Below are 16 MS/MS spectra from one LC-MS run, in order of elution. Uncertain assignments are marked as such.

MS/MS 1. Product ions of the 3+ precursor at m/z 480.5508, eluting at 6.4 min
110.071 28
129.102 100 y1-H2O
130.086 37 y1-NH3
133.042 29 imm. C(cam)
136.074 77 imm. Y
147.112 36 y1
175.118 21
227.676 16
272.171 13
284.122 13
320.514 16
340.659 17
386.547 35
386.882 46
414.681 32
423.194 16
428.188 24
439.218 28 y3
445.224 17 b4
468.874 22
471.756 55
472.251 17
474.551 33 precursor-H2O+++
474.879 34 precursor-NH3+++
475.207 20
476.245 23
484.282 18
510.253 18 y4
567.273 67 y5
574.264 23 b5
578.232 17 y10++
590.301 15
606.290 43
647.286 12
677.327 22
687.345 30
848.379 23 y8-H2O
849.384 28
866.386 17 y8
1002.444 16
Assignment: KGVC[Carbamidomethyl]EET[Dehydrated]SGAYEK, low; KGVC[Carbamidomethyl]EETS[Dehydrated]GAYEK, very low; KGVC[Carbamidomethyl]EE[Dehydrated]TSGAYEK, very low
Localization is not certain.

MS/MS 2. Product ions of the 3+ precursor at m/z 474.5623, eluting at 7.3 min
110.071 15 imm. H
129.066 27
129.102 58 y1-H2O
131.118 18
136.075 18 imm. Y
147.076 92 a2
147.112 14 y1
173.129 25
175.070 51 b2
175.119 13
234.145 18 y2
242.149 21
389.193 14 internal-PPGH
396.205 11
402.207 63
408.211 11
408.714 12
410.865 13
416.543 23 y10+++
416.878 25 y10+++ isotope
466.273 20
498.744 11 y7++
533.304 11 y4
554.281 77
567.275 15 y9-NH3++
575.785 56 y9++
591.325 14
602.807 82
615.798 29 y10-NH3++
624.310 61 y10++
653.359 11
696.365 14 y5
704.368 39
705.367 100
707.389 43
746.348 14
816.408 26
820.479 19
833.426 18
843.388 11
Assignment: SSPPGHYYQK[Carbamyl]SK, moderate

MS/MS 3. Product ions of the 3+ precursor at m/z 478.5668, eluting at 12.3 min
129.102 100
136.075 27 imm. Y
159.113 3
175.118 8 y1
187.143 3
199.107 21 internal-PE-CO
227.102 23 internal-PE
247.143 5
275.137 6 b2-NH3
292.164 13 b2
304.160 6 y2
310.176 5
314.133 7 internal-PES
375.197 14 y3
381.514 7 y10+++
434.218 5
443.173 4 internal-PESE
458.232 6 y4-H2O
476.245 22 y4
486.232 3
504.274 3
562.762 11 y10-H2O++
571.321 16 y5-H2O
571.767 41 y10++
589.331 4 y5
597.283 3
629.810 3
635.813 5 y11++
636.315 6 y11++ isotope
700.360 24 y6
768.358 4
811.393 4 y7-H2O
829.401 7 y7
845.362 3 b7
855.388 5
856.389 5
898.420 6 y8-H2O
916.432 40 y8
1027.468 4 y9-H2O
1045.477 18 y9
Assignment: YKPESEE[Dehydrated]LTAER, low; YKPESEELT[Dehydrated]AER, very low; YKPESE[Dehydrated]ELTAER, very low
Localization is not certain.

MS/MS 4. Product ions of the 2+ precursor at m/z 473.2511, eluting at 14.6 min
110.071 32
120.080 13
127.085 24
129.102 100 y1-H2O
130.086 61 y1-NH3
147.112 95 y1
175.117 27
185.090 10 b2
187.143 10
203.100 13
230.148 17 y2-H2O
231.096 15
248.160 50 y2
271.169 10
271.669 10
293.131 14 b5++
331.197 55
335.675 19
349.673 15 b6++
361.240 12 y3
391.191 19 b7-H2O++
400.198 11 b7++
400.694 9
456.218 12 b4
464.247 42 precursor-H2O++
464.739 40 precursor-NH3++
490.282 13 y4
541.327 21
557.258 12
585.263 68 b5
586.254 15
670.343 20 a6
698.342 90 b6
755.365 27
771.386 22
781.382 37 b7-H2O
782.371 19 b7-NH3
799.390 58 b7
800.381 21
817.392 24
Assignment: PSRDELTK, very high
Modified residues: none; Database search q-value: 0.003

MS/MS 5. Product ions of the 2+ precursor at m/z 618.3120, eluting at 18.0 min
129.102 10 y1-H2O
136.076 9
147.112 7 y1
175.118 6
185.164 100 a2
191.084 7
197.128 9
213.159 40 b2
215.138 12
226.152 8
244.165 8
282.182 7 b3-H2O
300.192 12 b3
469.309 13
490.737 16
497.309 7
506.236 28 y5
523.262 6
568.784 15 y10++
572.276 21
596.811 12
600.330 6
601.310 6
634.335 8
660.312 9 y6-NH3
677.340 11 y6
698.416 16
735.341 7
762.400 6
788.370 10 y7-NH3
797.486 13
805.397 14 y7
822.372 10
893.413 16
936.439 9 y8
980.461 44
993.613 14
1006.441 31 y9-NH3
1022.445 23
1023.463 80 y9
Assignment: VISMQK[Carbamyl]GGNMK, high
Modified residues: carbamylation on K6; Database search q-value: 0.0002

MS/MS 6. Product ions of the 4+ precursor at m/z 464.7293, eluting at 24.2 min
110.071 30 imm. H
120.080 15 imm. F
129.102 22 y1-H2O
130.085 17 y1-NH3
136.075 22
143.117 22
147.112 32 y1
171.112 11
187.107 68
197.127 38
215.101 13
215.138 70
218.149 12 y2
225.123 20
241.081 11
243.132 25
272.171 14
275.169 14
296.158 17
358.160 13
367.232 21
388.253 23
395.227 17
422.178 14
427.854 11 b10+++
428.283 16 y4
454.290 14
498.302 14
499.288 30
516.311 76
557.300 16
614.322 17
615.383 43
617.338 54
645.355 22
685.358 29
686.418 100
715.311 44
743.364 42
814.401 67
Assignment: [Carbamyl]-HNGPEHWHKDFPIAK, very low; HNGPEHWHK[Carbamyl]DFPIAK, very low
Localization is not certain.

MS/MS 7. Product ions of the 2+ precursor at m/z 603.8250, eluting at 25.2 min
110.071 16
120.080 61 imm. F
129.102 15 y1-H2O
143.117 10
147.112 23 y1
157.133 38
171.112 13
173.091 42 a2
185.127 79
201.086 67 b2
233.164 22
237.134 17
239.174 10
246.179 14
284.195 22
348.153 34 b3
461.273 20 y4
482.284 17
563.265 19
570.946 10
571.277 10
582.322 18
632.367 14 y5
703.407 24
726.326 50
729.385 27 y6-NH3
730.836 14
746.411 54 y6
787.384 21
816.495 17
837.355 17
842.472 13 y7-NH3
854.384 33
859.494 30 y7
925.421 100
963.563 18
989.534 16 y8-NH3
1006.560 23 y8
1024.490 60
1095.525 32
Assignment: AEFLNK[Carbamyl]SVQK, high
Modified residues: carbamylation on K6; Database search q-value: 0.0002

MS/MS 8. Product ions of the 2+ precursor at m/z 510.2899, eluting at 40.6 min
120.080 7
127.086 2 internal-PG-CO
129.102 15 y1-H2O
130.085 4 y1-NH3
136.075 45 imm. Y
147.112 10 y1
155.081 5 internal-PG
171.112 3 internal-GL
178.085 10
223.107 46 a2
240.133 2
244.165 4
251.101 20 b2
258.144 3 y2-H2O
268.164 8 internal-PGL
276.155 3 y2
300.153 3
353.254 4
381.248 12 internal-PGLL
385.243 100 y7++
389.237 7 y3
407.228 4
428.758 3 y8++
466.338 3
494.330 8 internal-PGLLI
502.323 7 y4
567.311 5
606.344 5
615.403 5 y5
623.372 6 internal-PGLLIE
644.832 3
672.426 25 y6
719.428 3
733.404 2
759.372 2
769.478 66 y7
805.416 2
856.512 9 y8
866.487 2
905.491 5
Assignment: YSPGLLIEK, very high
Modified residues: none; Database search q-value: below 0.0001

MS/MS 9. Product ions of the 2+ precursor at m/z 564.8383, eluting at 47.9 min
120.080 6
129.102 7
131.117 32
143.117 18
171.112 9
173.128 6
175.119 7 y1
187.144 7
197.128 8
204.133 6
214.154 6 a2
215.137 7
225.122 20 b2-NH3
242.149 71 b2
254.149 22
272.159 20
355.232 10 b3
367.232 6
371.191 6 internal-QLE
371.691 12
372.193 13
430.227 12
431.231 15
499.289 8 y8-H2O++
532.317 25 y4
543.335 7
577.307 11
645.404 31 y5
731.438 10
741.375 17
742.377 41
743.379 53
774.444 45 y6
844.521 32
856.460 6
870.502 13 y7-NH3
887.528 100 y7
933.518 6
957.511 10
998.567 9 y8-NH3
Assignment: LQLELSK[Carbamyl]VR, high
Modified residues: carbamylation on K7; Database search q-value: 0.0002

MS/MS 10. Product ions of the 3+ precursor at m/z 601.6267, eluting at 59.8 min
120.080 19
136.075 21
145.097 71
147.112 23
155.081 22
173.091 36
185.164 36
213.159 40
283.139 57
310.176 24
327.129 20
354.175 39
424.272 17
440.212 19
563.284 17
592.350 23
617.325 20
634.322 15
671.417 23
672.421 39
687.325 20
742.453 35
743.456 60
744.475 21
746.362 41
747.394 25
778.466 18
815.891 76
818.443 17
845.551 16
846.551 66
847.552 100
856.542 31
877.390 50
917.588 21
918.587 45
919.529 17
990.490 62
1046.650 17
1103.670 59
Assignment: no peptide assigned

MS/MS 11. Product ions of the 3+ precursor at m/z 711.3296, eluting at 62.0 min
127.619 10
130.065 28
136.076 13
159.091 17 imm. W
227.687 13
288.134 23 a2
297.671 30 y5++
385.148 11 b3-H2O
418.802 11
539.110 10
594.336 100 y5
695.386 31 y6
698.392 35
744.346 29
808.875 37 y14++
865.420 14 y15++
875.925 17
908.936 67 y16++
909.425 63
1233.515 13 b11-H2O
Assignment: EWSLESSPAQNWTPPQPR with a sodium ion in place of a proton (+21.982 Da); the site is not settled, low

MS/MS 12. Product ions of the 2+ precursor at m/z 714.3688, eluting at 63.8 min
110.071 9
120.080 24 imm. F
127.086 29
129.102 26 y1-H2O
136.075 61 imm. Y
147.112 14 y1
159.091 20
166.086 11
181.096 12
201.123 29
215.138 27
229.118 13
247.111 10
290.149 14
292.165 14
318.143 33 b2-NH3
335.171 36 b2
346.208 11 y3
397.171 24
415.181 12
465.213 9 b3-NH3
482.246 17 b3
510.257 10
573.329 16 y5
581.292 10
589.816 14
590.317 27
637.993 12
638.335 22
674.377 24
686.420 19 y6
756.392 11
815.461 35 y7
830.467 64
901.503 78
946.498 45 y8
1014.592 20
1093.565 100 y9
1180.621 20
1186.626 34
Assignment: YK[Carbamyl]FMELNLAQK, high
Modified residues: carbamylation on K2

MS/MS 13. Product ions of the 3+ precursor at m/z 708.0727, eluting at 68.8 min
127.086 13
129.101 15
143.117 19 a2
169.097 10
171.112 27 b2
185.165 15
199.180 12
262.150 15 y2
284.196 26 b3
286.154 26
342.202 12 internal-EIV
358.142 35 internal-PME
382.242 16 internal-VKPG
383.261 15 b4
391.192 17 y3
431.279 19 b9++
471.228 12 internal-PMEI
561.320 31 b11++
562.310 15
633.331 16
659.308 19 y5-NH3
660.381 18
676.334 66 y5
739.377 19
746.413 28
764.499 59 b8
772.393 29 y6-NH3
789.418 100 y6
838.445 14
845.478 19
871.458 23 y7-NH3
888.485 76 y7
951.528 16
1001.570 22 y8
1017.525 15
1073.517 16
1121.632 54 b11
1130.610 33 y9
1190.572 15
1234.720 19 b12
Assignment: VAIVKPGVPMEIVLNK[Carbamyl]ESR, high
Modified residues: carbamylation on K16; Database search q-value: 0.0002

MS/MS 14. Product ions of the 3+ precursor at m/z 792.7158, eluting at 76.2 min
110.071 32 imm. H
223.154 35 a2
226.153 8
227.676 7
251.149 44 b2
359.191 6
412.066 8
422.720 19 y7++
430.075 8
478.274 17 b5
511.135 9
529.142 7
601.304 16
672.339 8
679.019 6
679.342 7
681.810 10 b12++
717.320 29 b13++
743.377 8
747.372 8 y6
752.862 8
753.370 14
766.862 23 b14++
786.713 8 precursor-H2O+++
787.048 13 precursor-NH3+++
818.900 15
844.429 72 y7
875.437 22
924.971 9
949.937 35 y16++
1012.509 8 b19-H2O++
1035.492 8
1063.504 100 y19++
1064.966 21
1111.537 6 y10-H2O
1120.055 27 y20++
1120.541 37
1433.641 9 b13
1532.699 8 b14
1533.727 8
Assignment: HLGGIPWTYAEDAVPTLTPC[Carbamidomethyl]R, carrying a sodium ion in place of a proton (+21.982 Da) at an undetermined site, low

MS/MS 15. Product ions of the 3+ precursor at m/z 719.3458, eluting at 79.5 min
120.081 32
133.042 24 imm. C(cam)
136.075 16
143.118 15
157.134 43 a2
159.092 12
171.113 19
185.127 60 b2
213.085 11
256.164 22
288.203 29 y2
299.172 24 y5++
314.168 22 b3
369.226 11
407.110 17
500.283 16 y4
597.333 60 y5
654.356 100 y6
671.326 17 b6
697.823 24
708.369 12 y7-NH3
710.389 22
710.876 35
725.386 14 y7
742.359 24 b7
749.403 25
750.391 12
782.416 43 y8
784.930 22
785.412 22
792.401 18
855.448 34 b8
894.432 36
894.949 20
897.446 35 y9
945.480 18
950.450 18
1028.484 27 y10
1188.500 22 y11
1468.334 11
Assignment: ALEVEEALLC[Carbamidomethyl]MDGAGPPDLR, very high
Modified residues: carbamidomethylation on C10; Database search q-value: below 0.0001

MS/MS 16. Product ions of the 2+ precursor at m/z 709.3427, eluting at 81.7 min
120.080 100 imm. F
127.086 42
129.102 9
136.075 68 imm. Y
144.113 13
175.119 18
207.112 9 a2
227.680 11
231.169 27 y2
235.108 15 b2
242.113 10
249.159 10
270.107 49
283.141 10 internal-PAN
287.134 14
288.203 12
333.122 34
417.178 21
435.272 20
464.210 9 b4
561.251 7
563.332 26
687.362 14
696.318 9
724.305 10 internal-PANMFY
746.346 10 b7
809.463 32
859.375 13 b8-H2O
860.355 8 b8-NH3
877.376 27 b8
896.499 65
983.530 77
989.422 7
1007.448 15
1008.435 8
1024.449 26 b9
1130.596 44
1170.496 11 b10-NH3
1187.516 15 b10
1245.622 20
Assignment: YAQTPANMFYIV, very high
Modified residues: none; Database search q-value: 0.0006

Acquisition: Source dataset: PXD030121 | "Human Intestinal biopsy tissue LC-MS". The sample was prepared from Homo sapiens. Biopsy ground in liquid nitrogen, TCA/acetone precipitation, urea solubilisation, reduction/alkylation, trypsin digestion; EASY-nLC 1200 nanoflow LC, Orbitrap Exploris 480, label-free. The protease used was trypsin. Precursors were fragmented using HCD; instrument: Orbitrap Exploris 480.